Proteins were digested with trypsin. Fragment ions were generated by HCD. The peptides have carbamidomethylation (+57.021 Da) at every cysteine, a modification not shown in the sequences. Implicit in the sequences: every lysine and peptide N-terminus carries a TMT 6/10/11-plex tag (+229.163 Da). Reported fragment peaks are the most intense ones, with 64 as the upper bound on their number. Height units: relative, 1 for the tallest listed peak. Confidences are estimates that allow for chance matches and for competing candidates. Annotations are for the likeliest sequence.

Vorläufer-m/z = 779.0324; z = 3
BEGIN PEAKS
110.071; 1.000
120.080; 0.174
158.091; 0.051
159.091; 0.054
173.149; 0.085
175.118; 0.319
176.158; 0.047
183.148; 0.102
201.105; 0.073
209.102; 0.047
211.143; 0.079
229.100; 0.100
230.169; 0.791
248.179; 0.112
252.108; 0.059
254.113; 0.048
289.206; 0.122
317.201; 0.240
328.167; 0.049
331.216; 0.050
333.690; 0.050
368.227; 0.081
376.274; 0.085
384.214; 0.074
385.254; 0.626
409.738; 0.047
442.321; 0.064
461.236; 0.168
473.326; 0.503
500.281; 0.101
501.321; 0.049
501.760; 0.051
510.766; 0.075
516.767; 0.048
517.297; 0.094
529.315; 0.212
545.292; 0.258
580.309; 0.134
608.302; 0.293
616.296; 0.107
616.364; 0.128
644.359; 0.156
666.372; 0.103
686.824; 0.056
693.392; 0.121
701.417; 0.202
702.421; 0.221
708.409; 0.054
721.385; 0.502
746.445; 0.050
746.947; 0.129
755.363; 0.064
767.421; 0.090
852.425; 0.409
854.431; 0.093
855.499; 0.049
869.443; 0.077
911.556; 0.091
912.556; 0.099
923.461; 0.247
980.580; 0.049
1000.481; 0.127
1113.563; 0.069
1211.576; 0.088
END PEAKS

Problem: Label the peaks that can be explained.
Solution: y(1) +R = 175.118; y(3) +PL = 385.254; y(4) +D = 500.281; b(2) +AC = 461.236; b(3) +F = 608.302; b(4) +L = 721.385; b(5) +M = 852.425; b(6) +A = 923.461; b(9)++ +HNG = 616.296; y(1)-NH3 = 158.091; y(3)-NH3 = 368.227; y(7)-CH4SO = 755.363; y(8)-CH4SO = 854.431; y(11)-CH4SO = 1211.576; a(3) = 580.309; a(4) = 693.392; PL-CO internal = 183.148; AH internal = 209.102; PL internal = 211.143; HN internal = 252.108; imm. H = 110.071; imm. F = 120.080; imm. W = 159.091; whole tag = 230.169

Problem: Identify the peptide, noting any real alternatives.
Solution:
- ACFLMAHNGWVM[Oxidation]GDDPLR (99%)
Apparently also in the isolation window: SPMVPLPMPK, charge 2, m/z 777.96; its peaks: y(1) = 376.274; y(2) = 473.326; b(3) = 545.292; b(4) = 644.359; y(4) = 701.417; y(6) = 911.556